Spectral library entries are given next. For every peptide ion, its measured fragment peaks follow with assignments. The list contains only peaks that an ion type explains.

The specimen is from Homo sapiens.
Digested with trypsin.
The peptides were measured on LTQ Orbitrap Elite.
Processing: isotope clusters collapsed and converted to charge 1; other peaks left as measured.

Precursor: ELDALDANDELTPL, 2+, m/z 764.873
171.112 1 <internal TP-CO>
187.072 1 <internal DA>
199.107 1 <internal TP>
215.139 2 <a2>
225.124 2 <b2-H2O>
229.155 100 <y2>
243.134 2 <b2>
300.155 2 <internal LDA>
330.203 6 <y3>
340.151 3 <b3-H2O>
358.159 2 <b3>
411.189 5 <b4-H2O>
429.198 3 <b4>
514.287 1 <a5>
524.269 3 <b5-H2O>
542.282 2 <b5>
639.299 2 <b6-H2O>
657.303 2 <b6>
728.343 1 <b7>
842.393 1 <b8>
939.407 2 <b9-H2O>
940.393 1 <b9-NH3>
957.412 2 <b9>
1068.455 1 <b10-H2O>
1069.431 2 <b10-NH3>
1086.450 2 <b10>
Confidence: 99%

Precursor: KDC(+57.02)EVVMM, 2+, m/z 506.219
150.058 80 <y1>
203.121 7 <internal VM-CO>
231.117 6 <internal VM>
244.129 6 <b2>
276.066 3 <internal DC(+57.02)>
281.099 53 <y2>
290.082 5 <internal C(+57.02)E>
316.640 3 <b5++>
328.187 1 <internal EVV>
389.149 10 <internal C(+57.02)EV>
404.159 2 <b3>
405.107 7 <internal DC(+57.02)E>
488.217 5 <internal C(+57.02)EVV>
504.175 7 <internal DC(+57.02)EV>
515.193 4 <b4-H2O>
533.202 15 <b4>
604.277 18 <a5>
614.256 7 <b5-H2O>
632.271 60 <b5>
703.343 22 <a6>
713.330 9 <b6-H2O>
731.339 100 <b6>
834.383 6 <a7>
844.374 2 <b7-H2O>
845.359 1 <b7-NH3>
862.380 23 <b7>
Confidence: 99%

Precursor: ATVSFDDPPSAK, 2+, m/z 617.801
120.081 7 <imm(F)>
130.086 5 <y1-NH3>
145.097 14 <a2>
147.113 5 <y1>
155.082 6 <b2-H2O>
173.092 18 <b2>
254.150 26 <b3-H2O>
402.234 5 <y4>
499.288 100 <y5>
729.339 19 <y7>
876.408 28 <y8>
963.440 55 <y9>
1062.509 11 <y10>
Confidence: 99%

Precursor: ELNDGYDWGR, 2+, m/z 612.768
136.076 17 <imm(Y)>
159.092 19 <imm(W)>
215.139 91 <a2>
225.124 23 <b2-H2O>
232.141 29 <y2>
243.134 17 <b2>
339.167 25 <b3-H2O>
418.221 50 <y3>
533.248 58 <y4>
696.312 22 <y5>
753.330 72 <y6>
868.359 30 <y7>
982.399 100 <y8>
Confidence: 99%

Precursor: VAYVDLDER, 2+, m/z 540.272
136.076 100 <imm(Y)>
143.119 7 <a2>
171.113 9 <b2>
304.163 7 <y2>
334.178 5 <b3>
532.282 4 <y4>
630.270 3 <y5-NH3>
647.299 19 <y5>
746.377 12 <y6>
909.432 13 <y7>
980.471 6 <y8>
Confidence: 99%